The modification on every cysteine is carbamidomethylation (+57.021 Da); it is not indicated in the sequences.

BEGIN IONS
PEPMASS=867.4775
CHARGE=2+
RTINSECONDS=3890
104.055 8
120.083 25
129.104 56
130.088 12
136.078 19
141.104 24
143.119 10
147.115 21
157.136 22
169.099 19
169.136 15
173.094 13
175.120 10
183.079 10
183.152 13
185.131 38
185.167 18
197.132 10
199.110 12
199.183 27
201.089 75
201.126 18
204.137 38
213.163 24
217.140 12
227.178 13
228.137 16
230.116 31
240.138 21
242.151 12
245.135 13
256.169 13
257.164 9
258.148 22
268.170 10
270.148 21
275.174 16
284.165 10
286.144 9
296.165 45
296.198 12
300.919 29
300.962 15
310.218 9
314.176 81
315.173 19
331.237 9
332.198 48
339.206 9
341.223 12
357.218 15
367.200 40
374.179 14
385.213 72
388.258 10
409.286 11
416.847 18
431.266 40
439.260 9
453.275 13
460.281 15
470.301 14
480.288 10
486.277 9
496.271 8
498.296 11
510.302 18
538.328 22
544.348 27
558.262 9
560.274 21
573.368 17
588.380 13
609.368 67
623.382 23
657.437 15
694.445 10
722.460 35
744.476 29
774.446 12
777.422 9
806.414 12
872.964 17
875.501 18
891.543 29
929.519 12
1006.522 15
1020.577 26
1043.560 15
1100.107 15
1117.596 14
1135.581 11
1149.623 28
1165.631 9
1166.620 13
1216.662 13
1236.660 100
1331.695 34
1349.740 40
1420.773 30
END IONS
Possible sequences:
#1 EALALSEEFSLLVQGK [fairly confident]
PTMs: none; Theoretical neutral mass: 1732.9247 Da; Matched intensity: 55%; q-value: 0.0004; Protein: SUF system NifU family Fe-S cluster assembly protein (RAK27_00390, A0AAW9JY24); Protein's organism: Carnobacterium maltaromaticum; Neutral mass: 1732.940 Da; Order not fixed by the main ion series: E1-A2
Fragment ions:
120.08  imm. F
129.10  y1-H2O+
130.09  y1-NH3+
147.12  y1+
157.14  internal AL-CO
173.09  a2+
183.08  b2-H2O+
185.13  internal AL
185.17  internal LV-CO
199.18  internal LL-CO
201.09  b2+
201.13  internal LS
204.14  y2+
213.16  internal LV
227.18  internal LL
228.14  internal VQ
256.17  internal ALA
296.17  b3-H2O+
314.18  b3+
315.17  y3-NH3+
332.20  y3+
341.22  internal LVQ
357.22  a4+
367.20  b4-H2O+
385.21  b4+
431.27  y4+
470.30  a5+
480.29  b5-H2O+
498.30  b5+
544.35  y5+
657.44  y6+
744.48  y7+
891.54  y8+
1020.58  y9+
1149.62  y10+
1236.66  y11+
1349.74  y12+
1420.77  y13+

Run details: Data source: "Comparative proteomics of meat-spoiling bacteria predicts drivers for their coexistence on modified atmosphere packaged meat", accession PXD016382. Sample details: material: bacterial cells; medium: meat simulation medium; time: exponential growth phase. For digestion, trypsin was used. The fragmentation method was HCD, and the measurements were made on Q Exactive HF-X.